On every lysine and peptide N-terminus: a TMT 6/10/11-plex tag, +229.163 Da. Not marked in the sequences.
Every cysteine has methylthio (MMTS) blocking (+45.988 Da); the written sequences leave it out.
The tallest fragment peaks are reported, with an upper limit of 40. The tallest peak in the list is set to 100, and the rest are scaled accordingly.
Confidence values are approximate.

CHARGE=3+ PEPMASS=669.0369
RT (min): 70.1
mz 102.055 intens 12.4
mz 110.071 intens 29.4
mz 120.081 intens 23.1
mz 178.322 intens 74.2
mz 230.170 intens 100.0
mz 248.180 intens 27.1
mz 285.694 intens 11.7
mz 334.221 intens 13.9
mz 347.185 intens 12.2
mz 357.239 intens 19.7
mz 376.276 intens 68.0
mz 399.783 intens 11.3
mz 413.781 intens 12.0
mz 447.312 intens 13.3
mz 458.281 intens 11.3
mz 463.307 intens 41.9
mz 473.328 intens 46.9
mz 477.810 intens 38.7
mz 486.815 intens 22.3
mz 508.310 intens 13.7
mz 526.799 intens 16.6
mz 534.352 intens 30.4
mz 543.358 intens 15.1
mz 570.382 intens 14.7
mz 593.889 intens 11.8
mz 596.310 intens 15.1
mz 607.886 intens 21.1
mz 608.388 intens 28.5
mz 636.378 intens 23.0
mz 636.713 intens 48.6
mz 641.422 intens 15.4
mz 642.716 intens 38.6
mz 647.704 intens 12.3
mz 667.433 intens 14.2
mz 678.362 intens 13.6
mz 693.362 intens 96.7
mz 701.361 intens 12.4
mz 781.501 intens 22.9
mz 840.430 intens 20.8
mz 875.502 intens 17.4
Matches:
1. KGS[+79.9663]LQLFPCAK, near certain, 99%
Formula: C79[13C]12H153N17[15N]3O23PS2 | Explained intensity: 54% | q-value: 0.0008 | Source protein: Obscurin (Obscn, A2AAJ9) | Species: Mus musculus | Measured neutral mass: 2004.089 Da | Order not fixed by the main ion series: K1-Q5
Peak assignments:
| m/z | ion |
|---|---|
| 376.276 | y1 |
| 447.312 | y2 |
| 596.310 | y3 |
| 693.362 | y4 |
| 347.185 | y4^2+ |
| 840.430 | y5 |
| 526.799 | b5^2+ |
| 357.239 | b3-H3PO4^2+ |
| 413.781 | b4-H3PO4^2+ |
| 477.810 | b5-H3PO4^2+ |
| 534.352 | b6-H3PO4^2+ |
| 607.886 | b7-H3PO4^2+ |
| 636.378 | prec-H3PO4^3+ |
| 120.081 | imm F |
| 230.170 | whole tag |
| 608.388 | b7-H3PO4^2+ isotope |
| 636.713 | prec-H3PO4^3+ isotope |

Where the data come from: The sample derives from Mus musculus. Sample details: strain: C57BL/6J; material: quadriceps muscle; extract: TiO2 phosphopeptide enrichment (acetyl-lysine flow-through); sex: female; mixed groups: young, aged, aged + Corylin, pooled reference. Enzyme used for proteolysis: trypsin. Note that the instrument was Orbitrap Fusion Lumos.